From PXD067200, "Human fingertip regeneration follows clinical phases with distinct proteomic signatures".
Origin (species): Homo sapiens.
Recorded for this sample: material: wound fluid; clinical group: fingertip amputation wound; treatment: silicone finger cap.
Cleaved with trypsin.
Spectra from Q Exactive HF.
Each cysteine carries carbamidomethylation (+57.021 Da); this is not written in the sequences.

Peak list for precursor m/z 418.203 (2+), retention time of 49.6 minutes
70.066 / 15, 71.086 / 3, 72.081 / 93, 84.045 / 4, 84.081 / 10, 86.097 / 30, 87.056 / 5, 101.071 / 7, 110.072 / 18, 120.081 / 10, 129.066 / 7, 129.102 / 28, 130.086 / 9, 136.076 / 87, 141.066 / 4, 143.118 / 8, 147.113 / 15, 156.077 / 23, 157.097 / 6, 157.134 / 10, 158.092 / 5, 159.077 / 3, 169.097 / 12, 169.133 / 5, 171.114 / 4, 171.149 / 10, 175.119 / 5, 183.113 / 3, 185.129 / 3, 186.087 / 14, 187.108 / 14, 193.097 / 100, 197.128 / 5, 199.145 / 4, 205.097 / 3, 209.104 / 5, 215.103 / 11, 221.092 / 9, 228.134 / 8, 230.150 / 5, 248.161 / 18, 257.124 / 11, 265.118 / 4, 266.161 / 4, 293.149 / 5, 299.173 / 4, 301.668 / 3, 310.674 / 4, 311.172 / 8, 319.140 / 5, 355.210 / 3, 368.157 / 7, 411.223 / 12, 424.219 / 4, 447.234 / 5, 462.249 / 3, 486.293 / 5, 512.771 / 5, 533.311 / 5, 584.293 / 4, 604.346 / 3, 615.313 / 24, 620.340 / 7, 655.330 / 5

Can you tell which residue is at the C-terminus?
K = lysine.

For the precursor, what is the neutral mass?
834.391 Da, from (m/z − 1.00728) × 2.

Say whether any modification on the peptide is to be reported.
No.

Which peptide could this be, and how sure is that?
1) GYGFYTK 90%

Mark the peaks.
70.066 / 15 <?>, 71.086 / 3 <?>, 72.081 / 93 <?>, 84.045 / 4 <?>, 84.081 / 10 <imm K-17>, 86.097 / 30 <?>, 87.056 / 5 <?>, 101.071 / 7 <?>, 110.072 / 18 <?>, 120.081 / 10 <imm F>, 129.066 / 7 <?>, 129.102 / 28 <y1-18>, 130.086 / 9 <y1-17>, 136.076 / 87 <imm Y>, 141.066 / 4 <?>, 143.118 / 8 <?>, 147.113 / 15 <y1>, 156.077 / 23 <?>, 157.097 / 6 <?>, 157.134 / 10 <?>, 158.092 / 5 <?>, 159.077 / 3 <?>, 169.097 / 12 <?>, 169.133 / 5 <?>, 171.114 / 4 <?>, 171.149 / 10 <?>, 175.119 / 5 <?>, 183.113 / 3 <?>, 185.129 / 3 <?>, 186.087 / 14 <?>, 187.108 / 14 <?>, 193.097 / 100 <a2>, 197.128 / 5 <?>, 199.145 / 4 <?>, 205.097 / 3 <?>, 209.104 / 5 <?>, 215.103 / 11 <?>, 221.092 / 9 <b2>, 228.134 / 8 <?>, 230.150 / 5 <y2-18>, 248.161 / 18 <y2>, 257.124 / 11 <?>, 265.118 / 4 <?>, 266.161 / 4 <?>, 293.149 / 5 <?>, 299.173 / 4 <?>, 301.668 / 3 <?>, 310.674 / 4 <?>, 311.172 / 8 <?>, 319.140 / 5 <?>, 355.210 / 3 <?>, 368.157 / 7 <internal YGF>, 411.223 / 12 <y3>, 424.219 / 4 <?>, 447.234 / 5 <?>, 462.249 / 3 <?>, 486.293 / 5 <?>, 512.771 / 5 <?>, 533.311 / 5 <?>, 584.293 / 4 <?>, 604.346 / 3 <?>, 615.313 / 24 <y5>, 620.340 / 7 <?>, 655.330 / 5 <?>

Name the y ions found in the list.
y1, y2, y3 and y5.

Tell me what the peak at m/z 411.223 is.
m/z 411.223 represents y3, namely the last 3 residues (YTK), charge 1+.